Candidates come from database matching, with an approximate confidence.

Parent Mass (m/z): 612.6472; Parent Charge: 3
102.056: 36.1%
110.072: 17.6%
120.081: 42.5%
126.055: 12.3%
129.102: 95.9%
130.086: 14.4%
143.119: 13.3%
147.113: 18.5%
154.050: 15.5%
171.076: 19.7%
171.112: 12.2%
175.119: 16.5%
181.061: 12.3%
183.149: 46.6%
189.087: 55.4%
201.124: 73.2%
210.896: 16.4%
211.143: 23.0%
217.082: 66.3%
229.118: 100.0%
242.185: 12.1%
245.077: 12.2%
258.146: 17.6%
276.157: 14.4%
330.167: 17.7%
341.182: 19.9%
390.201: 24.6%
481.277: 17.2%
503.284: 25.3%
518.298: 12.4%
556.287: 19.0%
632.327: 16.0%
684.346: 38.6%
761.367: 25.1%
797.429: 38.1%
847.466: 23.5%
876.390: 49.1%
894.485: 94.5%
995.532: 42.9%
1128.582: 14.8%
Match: SEIKLFEIDEELNEK
Confidence: 99%
Modified residues: none; Molecular formula: C81H130N18O30; Mass error: -0.1 ppm; Explained intensity: 45%; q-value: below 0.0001; Protein: Polyribonucleotide nucleotidyltransferase (pnp, P50849)
Fragment ions:
102.056: 36.1% <Imm-E>
110.072: 17.6% <?>
120.081: 42.5% <Imm-F>
126.055: 12.3% <?>
129.102: 95.9% <y1-H2O+>
130.086: 14.4% <y1-NH3+>
143.119: 13.3% <?>
147.113: 18.5% <y1+>
154.050: 15.5% <?>
171.076: 19.7% <?>
171.112: 12.2% <?>
175.119: 16.5% <?>
181.061: 12.3% <?>
183.149: 46.6% <?>
189.087: 55.4% <a2+>
201.124: 73.2% <?>
210.896: 16.4% <?>
211.143: 23.0% <?>
217.082: 66.3% <b2+>
229.118: 100.0% <?>
242.185: 12.1% <?>
245.077: 12.2% <?>
258.146: 17.6% <y2-H2O+>
276.157: 14.4% <y2+>
330.167: 17.7% <b3+>
341.182: 19.9% <?>
390.201: 24.6% <y3+>
481.277: 17.2% <?>
503.284: 25.3% <y4+>
518.298: 12.4% <internal KLFE>
556.287: 19.0% <?>
632.327: 16.0% <y5+>
684.346: 38.6% <?>
761.367: 25.1% <y6+>
797.429: 38.1% <?>
847.466: 23.5% <b7+>
876.390: 49.1% <y7+>
894.485: 94.5% <?>
995.532: 42.9% <?>
1128.582: 14.8% <?>

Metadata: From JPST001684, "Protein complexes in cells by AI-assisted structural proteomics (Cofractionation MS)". Species sampled: Bacillus subtilis subsp. subtilis str. 168. Sample conditions: strain: 168. Proteins were proteolysed with trypsin. Instrument | Q Exactive.